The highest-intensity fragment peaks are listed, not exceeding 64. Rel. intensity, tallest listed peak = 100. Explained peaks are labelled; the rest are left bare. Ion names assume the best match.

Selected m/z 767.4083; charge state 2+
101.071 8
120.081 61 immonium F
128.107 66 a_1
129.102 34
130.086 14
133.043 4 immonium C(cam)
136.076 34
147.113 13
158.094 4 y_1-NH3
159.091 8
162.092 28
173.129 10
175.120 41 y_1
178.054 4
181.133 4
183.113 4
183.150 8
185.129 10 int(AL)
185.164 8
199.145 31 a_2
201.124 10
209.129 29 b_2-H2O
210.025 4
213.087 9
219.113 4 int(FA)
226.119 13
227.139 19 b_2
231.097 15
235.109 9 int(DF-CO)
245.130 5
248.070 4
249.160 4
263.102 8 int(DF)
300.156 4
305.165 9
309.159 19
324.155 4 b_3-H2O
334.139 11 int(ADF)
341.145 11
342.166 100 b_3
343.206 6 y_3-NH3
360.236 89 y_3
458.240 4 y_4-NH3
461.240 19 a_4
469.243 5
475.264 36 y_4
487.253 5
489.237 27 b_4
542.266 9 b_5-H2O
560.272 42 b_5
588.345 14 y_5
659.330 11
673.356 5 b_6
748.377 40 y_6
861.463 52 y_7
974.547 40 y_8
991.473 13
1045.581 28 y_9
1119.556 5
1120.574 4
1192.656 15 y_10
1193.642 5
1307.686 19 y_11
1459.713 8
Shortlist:
- (+42.01)-LADFALLC(+57.02)LDGKR 0.99
Modifications: acetylation on the N-terminus and carbamidomethylation on C8 | Elemental formula: C68H112N18O20S | Share of listed intensity explained: 71% | Cleavages seen: 10 of 12 | Species: Homo sapiens | Precursor neutral mass: 1532.802 Da

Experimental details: Species of origin: Homo sapiens. Sample details: material: ejaculated spermatozoa. Enzymatic digestion was performed using trypsin. Precursor fragmentation: HCD.